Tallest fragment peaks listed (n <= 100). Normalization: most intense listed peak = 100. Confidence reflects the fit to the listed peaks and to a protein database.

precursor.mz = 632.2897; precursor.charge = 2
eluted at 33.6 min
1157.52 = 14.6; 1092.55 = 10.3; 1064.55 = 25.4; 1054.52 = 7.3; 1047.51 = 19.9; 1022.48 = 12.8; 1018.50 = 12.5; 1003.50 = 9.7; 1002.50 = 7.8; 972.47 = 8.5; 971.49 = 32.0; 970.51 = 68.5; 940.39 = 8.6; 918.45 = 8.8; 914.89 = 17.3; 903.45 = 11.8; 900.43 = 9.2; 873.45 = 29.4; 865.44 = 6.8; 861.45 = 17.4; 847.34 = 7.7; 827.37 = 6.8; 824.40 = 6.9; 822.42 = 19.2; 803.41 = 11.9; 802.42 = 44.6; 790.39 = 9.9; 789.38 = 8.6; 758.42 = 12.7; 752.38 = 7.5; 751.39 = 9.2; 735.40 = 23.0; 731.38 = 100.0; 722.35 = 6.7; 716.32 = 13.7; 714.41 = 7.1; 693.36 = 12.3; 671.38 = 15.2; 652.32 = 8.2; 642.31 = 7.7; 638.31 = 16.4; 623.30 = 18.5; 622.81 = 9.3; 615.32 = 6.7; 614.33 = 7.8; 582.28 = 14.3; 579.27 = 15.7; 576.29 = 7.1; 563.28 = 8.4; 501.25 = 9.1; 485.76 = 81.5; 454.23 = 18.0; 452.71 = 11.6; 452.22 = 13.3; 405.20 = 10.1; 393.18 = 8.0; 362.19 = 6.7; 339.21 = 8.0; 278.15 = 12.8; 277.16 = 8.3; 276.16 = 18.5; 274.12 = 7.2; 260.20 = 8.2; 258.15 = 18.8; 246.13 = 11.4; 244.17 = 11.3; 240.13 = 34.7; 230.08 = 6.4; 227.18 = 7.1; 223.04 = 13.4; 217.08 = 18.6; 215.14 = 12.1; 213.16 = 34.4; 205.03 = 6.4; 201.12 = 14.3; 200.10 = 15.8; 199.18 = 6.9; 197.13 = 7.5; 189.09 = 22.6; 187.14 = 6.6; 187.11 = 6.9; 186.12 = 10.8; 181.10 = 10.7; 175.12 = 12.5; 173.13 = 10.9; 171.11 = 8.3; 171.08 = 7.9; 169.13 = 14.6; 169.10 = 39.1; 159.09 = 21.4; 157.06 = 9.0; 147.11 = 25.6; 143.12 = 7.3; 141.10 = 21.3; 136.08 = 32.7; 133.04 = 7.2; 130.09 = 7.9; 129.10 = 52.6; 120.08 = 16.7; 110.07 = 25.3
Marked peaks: 147.11 [y1], 260.20 [y2], 671.38 [y5], 758.42 [y6], 918.45 [y7], 1047.51 [y8], 217.08 [b2], 129.10 [y1-18], 130.09 [y1-17], 900.43 [y7-18], 189.09 [a2], 133.04 [imm(C(cam))], 159.09 [imm(W)]
Peptide: SEEC(+57.02)SPQWLK, probability 90%
Modified residues: carbamidomethylation on C4
Error: +3.7 ppm
Intensity explained: 14%
Backbone bonds with an ion: 6 of 9
Observed mass: 1262.565 Da
Stretches of unproven order: S1-E2, P6-W8

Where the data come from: Origin (species): Mus musculus. Experimental condition: material: primary myoblasts; genotype: floxed control (Tnf flox); time: 2 days differentiation; extract: cytoplasmic protein fraction. Proteins were proteolysed with trypsin. For these measurements the instrument was Orbitrap Exploris 480 and fragmentation was done by HCD.